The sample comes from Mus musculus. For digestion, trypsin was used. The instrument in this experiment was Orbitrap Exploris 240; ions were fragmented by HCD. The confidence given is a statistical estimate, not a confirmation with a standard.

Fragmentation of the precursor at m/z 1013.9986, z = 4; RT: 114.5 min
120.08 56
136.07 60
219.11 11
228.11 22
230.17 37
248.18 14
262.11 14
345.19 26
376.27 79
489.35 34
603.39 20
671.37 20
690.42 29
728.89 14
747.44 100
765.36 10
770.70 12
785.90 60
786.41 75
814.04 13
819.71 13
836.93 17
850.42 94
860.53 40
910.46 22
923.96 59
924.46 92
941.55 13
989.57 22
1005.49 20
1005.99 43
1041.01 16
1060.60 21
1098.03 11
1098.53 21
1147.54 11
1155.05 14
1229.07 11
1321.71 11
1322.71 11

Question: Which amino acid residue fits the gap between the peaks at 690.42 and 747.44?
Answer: Gap 57.02: glycine (G), residue mass 57.02.

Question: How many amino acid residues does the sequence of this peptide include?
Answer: 31 amino acid residues.

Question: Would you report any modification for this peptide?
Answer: Yes: a TMT 6/10/11-plex tag on the N-terminus, oxidation on M19 and a TMT 6/10/11-plex tag on K31.

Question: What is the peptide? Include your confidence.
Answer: (+229.16)-DLREVVLSAENDEFYANNM(+15.99)YLNFAEIGSNIK(+229.16)
Confidence: 99%

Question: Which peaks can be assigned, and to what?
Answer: 120.08 F immonium, 136.07 Y immonium, 219.11 int. FA, 230.17 whole tag, 262.11 int. NF, 345.19 b1, 376.27 y1, 489.35 y2, 603.39 y3, 671.37 b10^2+, 690.42 y4, 747.44 y5, 785.90 b12^2+, 786.41 b12^2+ M+1, 850.42 b13^2+, 860.53 y6, 923.96 b14^2+, 924.46 b14^2+ M+1, 941.55 b6, 989.57 y7, 1005.49 b15^2+, 1005.99 b15^2+ M+1, 1041.01 b16^2+, 1060.60 y8, 1098.03 b17^2+, 1098.53 b17^2+ M+1, 1155.05 b18^2+, 1321.71 y10, 1322.71 y10 M+1

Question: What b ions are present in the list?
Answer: b1, b6, b10, b12, b13, b14, b15, b16, b17 and b18.

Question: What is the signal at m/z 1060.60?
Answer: Peak at m/z 1060.60, assigned y8: the last 8 residues (AEIGSNIK), charge 1+.

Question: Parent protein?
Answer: Vacuolar protein sorting-associated protein 45 (Vps45, P97390), residues 258 to 288.